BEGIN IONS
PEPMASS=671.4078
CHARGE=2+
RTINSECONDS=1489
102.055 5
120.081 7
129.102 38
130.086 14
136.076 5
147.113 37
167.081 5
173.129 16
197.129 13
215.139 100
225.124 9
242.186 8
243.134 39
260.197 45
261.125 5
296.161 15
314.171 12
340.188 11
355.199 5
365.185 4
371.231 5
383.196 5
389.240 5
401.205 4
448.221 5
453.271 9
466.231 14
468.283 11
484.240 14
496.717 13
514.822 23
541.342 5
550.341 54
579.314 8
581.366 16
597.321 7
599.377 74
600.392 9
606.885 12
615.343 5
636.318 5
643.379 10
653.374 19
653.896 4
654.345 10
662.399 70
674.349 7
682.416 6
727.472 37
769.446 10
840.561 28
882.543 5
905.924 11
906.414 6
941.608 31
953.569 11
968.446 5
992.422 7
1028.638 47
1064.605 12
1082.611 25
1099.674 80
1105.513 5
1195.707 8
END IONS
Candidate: EIASTLKPLEIK
Certainty: 0.99
Modified residues: none; Chemical formula: C61H108N14O19; Theoretical neutral mass: 1340.7915 Da; Precursor error: +7.1 ppm; Bond coverage: 10 of 11; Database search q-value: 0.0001
Identified fragments: a1 at 102.055, y1-H2O at 129.102, y1-NH3 at 130.086, y1 at 147.113, a2 at 215.139, b2-H2O at 225.124, y2-H2O at 242.186, b2 at 243.134, y2 at 260.197, b3-H2O at 296.161, b3 at 314.171, internal-PLE at 340.188, y3-H2O at 371.231, b4-H2O at 383.196, y3 at 389.240, b4 at 401.205, internal-PLEI at 453.271, b9-H2O 2+ at 468.283, b5-H2O at 484.240, y9 2+ at 514.822, y10 2+ at 550.341, y5-H2O at 581.366, b6-H2O at 597.321, y5 at 599.377, y11 2+ at 606.885, parent-H2O 2+ at 662.399, y6 at 727.472, y7 at 840.561, y8 at 941.608, b9 at 953.569, y9 at 1028.638, b10-H2O at 1064.605, b10 at 1082.611, y10 at 1099.674

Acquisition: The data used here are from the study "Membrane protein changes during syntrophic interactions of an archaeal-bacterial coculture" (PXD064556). Species listed for the study: Nitratidesulfovibrio vulgaris str. Hildenborough and Methanococcus maripaludis S2. Stationary-phase cells pelleted, washed, sonicated in Tris; 100 µg protein reduced, alkylated and trypsin-digested by protein aggregation capture; peptides analysed by EASY nanoLC1000 with Orbitrap Exploris 480 MS/MS, label-free. Conditions of this sample: treatment: monoculture; material: whole cells; medium: CCMA medium, anaerobic, 37 °C; time: stationary phase. The enzyme used for digestion was trypsin. Which instrument and fragmentation? Orbitrap Exploris 480 and HCD.